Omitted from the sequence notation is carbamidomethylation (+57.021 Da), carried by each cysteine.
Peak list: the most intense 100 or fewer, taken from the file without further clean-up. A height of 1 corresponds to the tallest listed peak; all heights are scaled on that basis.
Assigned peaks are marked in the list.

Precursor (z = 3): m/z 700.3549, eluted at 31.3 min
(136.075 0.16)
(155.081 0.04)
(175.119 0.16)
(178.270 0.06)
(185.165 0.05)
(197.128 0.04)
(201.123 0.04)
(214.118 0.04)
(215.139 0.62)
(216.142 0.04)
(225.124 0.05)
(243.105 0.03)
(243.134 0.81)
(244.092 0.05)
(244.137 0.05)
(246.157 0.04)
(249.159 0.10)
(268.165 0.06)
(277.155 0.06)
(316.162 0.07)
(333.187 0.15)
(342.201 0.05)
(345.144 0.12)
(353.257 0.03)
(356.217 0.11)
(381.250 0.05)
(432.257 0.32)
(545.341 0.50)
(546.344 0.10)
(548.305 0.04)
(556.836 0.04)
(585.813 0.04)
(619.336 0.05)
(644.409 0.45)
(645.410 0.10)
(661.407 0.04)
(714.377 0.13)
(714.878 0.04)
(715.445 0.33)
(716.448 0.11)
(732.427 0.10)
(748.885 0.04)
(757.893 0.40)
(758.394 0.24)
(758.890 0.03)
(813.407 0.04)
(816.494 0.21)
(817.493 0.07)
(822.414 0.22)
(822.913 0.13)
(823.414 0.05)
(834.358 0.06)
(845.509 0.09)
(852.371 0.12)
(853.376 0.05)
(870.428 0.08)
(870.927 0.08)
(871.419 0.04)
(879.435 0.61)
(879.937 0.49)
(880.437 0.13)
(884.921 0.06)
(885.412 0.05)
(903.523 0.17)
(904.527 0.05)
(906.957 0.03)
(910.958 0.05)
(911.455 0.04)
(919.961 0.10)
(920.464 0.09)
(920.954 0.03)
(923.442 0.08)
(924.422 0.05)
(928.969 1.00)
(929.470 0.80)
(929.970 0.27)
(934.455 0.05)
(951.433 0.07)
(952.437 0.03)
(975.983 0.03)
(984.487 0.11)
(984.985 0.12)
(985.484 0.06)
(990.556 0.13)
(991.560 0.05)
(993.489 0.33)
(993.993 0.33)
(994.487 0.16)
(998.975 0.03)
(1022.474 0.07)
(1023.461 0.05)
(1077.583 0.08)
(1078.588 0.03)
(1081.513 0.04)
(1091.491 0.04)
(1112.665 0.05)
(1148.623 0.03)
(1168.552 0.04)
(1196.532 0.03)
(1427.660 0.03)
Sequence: unassigned

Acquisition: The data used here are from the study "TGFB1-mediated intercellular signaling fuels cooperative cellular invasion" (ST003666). Source organism: Homo sapiens. The proteins underwent trypsin digestion. Run on Thermo Orbitrap Fusion Lumos Tribrid, fragmented with HCD.